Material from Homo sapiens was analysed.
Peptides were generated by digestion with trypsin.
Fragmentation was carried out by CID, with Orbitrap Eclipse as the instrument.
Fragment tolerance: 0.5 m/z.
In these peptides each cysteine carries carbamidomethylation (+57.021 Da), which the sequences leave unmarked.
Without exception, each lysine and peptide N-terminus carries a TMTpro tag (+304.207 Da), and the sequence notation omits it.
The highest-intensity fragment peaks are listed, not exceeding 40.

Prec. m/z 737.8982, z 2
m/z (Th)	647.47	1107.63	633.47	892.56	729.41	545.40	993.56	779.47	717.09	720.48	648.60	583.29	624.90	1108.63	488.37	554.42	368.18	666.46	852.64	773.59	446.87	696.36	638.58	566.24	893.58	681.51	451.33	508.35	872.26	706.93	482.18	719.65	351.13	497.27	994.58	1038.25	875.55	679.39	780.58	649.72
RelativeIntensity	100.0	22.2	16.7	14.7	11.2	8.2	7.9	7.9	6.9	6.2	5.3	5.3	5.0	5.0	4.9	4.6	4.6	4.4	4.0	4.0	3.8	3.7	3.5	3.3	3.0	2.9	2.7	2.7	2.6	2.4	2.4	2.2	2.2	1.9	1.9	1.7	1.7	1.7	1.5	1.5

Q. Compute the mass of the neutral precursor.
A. The value is 1473.782 Da, the product of (m/z − 1.00728) and 2.

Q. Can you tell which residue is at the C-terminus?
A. Tyrosine (Y)

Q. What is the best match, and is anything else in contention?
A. FVDILTNWY (confidence 0.99)

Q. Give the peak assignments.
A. [(351.13, "y_2-17"), (368.18, "y_2"), (482.18, "y_3"), (566.24, "y_4-17"), (583.29, "y_4"), (666.46, "b_3"), (696.36, "y_5"), (779.47, "b_4"), (780.58, "b_4 13C"), (892.56, "b_5"), (893.58, "b_5 13C"), (993.56, "b_6"), (994.58, "b_6 13C"), (1107.63, "b_7"), (1108.63, "b_7 13C")]

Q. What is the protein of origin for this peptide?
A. Isoleucine--tRNA ligase, cytoplasmic (IARS1, P41252), residues 726 to 734.

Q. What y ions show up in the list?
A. y2, y3, y4 and y5.

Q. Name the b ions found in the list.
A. b3, b4, b5, b6 and b7.

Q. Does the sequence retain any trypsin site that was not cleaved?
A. The peptide contains none.